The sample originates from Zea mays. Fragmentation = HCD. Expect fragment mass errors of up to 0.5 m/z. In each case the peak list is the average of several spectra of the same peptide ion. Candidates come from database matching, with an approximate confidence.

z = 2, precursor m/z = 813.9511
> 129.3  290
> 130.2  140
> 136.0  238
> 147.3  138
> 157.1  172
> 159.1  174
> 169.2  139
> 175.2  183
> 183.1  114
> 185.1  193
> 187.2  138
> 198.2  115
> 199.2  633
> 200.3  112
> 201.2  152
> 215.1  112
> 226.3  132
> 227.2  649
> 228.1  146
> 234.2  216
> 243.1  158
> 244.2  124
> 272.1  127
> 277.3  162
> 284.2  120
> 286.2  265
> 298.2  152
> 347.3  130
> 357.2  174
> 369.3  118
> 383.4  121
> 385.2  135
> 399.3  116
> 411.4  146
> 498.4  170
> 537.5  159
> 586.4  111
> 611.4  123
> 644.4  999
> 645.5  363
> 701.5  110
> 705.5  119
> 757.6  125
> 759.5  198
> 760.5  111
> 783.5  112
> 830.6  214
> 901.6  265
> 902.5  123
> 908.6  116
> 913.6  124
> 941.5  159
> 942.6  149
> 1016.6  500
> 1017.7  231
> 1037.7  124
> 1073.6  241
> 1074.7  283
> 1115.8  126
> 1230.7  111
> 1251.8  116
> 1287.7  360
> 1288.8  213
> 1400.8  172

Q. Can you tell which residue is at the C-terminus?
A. Lysine, i.e. K.

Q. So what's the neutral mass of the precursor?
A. It comes to 1625.888 Da, via (m/z − 1.00728) × 2.

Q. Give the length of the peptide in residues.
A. A total of 16 residues.

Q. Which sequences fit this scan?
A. LLLGDVDAADPSLISK
Certainty: 99%
Next best: none found

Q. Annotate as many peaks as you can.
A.
y1: 147.3
a2: 199.2
b2: 227.2
y2: 234.2
y3: 347.3
a4: 369.3
b6: 611.4
y6: 644.4
y6 isotope: 645.5
y15++: 757.6
y7: 759.5
y7 isotope: 760.5
y8: 830.6
y9: 901.6
y9 isotope: 902.5
y10: 1016.6
y10 isotope: 1017.7
y11: 1115.8
y12: 1230.7
y13: 1287.7
y13 isotope: 1288.8
y14: 1400.8